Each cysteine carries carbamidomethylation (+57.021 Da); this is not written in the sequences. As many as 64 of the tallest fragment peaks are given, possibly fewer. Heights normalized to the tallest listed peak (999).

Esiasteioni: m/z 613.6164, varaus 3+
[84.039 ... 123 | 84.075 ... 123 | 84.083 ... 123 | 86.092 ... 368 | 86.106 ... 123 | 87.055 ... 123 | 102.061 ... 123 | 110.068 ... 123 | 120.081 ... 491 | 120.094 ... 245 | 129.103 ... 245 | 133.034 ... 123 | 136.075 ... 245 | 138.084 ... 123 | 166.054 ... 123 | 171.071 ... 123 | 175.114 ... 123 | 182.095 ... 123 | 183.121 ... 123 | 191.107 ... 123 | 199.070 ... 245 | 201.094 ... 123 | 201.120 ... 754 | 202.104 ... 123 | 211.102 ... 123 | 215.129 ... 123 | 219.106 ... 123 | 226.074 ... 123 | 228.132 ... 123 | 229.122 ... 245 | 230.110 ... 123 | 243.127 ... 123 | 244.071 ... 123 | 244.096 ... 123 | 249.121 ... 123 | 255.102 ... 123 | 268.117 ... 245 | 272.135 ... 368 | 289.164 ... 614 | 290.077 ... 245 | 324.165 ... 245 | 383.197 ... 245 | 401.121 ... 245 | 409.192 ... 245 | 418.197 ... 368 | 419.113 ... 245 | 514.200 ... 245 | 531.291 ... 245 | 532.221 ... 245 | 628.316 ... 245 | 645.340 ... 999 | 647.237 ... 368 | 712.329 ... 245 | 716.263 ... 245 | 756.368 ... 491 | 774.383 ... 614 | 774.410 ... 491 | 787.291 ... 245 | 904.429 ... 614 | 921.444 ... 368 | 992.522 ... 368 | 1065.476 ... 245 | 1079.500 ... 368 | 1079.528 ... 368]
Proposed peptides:
* DLCEEISAFENLENR	99%
Intensity explained: 47%
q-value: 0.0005
Stretches of unproven order: D1-L2, C3-E5, S7-A8, N14-R15
Identified fragments: 645.340 (y5), 201.120 (a2), 289.164 (y2), 774.383 (y6), 904.429 (y7-NH3), 120.081 (immonium F), 756.368 (y6-H2O), 272.135 (y2-NH3), 418.197 (y3), 647.237 (b5), 921.444 (y7), 1079.500 (y9), 229.122 (b2), 531.291 (y4), 628.316 (y5-NH3), 1065.476 (b9), 87.055 (immonium N), 201.094 (y3-NH3(2+)), 244.096 (int EN)

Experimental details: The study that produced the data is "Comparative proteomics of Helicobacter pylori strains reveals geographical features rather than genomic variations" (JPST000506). Sample conditions: organism: Helicobacter pylori. Peptides were produced with trypsin as the protease.